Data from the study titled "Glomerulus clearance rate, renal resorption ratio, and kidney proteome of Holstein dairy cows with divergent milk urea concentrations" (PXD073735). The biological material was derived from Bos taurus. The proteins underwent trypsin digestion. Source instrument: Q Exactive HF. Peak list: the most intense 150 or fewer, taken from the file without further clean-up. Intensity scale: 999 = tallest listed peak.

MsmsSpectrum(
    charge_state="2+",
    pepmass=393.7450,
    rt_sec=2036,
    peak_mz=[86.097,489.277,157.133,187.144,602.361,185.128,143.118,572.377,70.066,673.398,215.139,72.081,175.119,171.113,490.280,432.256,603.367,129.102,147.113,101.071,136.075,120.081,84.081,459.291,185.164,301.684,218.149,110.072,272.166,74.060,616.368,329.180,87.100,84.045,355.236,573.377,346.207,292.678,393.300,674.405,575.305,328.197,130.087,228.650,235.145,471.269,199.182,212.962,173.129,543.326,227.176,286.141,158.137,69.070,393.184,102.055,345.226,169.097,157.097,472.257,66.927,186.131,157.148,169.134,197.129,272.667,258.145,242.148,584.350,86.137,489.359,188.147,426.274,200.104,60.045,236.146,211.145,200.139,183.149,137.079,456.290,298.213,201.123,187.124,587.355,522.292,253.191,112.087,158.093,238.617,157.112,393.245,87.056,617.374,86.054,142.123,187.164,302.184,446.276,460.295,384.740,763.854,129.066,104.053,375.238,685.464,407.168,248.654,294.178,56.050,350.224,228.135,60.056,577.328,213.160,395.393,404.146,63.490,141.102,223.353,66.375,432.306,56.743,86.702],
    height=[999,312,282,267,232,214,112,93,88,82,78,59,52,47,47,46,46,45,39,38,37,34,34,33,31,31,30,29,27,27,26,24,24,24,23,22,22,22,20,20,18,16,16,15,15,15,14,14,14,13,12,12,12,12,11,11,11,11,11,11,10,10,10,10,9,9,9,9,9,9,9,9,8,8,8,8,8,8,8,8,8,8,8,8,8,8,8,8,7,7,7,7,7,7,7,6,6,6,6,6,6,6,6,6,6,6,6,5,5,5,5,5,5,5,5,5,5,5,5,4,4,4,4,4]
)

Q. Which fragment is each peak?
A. imm. S = 60.045, imm. L/I = 86.097, imm. R-NH3 = 112.087, int IG-CO = 143.118, a2 = 157.133, y1-NH3 = 158.093, a2 M+1 = 158.137, int IG = 171.113, y1 = 175.119, b2 = 185.128, b2 M+1 = 186.131, int AIG = 242.148, int IGS = 258.145, y6-H2O(2+) = 292.678, b3 = 298.213, y6(2+) = 301.684, y6(2+) M+1 = 302.184, y3-NH3 = 328.197, int AIGS = 329.180, y3 = 345.226, b4 = 355.236, parent-H2O(2+) = 384.740, y4 = 432.256, y5-H2O = 471.269, y5 = 489.277, y5 M+1 = 490.280, y6-H2O = 584.350, y6 = 602.361, y6 M+1 = 603.367, y7 = 673.398, y7 M+1 = 674.405

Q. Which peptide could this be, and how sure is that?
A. LAIGSGLR
Estimated confidence: almost certain

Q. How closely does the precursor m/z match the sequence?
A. The deviation from the calculated m/z of 393.7452 is -0.6 ppm.